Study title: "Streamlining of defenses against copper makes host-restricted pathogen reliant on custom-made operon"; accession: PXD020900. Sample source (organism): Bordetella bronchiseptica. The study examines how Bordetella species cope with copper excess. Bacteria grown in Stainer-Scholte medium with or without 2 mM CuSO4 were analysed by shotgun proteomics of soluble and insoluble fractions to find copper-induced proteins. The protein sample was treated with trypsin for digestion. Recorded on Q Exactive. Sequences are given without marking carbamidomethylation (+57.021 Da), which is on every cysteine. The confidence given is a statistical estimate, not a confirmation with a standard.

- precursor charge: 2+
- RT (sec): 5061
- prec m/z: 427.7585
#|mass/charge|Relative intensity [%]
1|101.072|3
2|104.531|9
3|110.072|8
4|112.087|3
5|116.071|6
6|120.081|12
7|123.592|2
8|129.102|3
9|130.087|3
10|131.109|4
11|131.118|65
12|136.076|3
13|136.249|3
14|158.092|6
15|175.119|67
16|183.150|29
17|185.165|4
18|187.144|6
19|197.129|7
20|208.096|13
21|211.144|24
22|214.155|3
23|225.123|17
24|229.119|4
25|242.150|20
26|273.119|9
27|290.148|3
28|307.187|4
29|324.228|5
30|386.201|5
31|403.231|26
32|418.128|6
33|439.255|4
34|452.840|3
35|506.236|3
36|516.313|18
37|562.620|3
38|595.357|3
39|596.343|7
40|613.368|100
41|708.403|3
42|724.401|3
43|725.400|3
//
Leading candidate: LQPIIDR (99%)
Elemental formula: C38H67N11O11; Calculated mass: 853.5022 Da; Mass error: +0.3 ppm; Bonds covered: 5 of 6; Order not shown by the fragments: L1-Q2
Interpreted peaks: {"immonium Q": 101.072, "immonium R-NH3": 112.087, "y(1)-NH3": 158.092, "y(1)": 175.119, "int(PI-CO)": 183.150, "int(PI)": 211.144, "a(2)": 214.155, "b(2)-NH3": 225.123, "int(ID)": 229.119, "b(2)": 242.150, "y(2)-NH3": 273.119, "y(2)": 290.148, "y(5)(2+)": 307.187, "int(PII)": 324.228, "y(3)-NH3": 386.201, "y(3)": 403.231, "int(PIID)": 439.255, "y(4)": 516.313, "y(5)-H2O": 595.357, "y(5)-NH3": 596.343, "y(5)": 613.368, "y(6)-NH3": 724.401}